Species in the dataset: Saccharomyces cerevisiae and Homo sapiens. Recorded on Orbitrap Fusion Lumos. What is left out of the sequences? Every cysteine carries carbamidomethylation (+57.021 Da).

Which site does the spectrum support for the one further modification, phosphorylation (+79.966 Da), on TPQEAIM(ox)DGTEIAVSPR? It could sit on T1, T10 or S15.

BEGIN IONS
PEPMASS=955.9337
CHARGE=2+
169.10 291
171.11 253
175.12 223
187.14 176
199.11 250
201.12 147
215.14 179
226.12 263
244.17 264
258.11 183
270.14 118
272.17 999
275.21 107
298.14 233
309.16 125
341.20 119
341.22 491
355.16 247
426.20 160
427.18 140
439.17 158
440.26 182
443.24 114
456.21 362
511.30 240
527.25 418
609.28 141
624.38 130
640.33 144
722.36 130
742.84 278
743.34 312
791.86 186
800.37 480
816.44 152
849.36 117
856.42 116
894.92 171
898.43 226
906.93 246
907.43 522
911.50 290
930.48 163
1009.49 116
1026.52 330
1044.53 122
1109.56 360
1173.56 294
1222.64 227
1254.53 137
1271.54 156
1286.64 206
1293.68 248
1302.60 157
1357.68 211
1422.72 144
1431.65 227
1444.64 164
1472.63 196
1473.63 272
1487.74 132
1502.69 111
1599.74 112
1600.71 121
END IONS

Result: site S15, TPQEAIM(ox)DGTEIAVS(ph)PR. S15 fits y5 at 609.28, y6 at 722.36 and b12 at 1302.60; the alternative, T10, fails to. Fits S15, not T1: b2 at 199.11, b4 at 456.21 and b5 at 527.25.

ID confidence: secure
Peak identities: 175.12 [y1 +R], 272.17 [y2 +P], 439.17 [y3 +S(ph)], 609.28 [y5 +AV], 722.36 [y6 +I], 1271.54 [y11], 199.11 [b2 +TP], 456.21 [b4 +QE], 527.25 [b5 +A], 640.33 [b6 +I], 1302.60 [b12], 341.20 [y3-98], 440.26 [y4-98], 511.30 [y5-98], 624.38 [y6-98], 911.50 [y9-98], 1026.52 [y10-98], 1173.56 [y11-98], 1254.53 [y11-17], 1286.64 [y12-98], 1357.68 [y13-98], 856.42 [y16-98^2], 309.16 [b3-18], 171.11 [a2], 226.12 [int(PQ)], 258.11 [int(QE)], 355.16 [int(PQE)], 426.20 [int(PQEA)]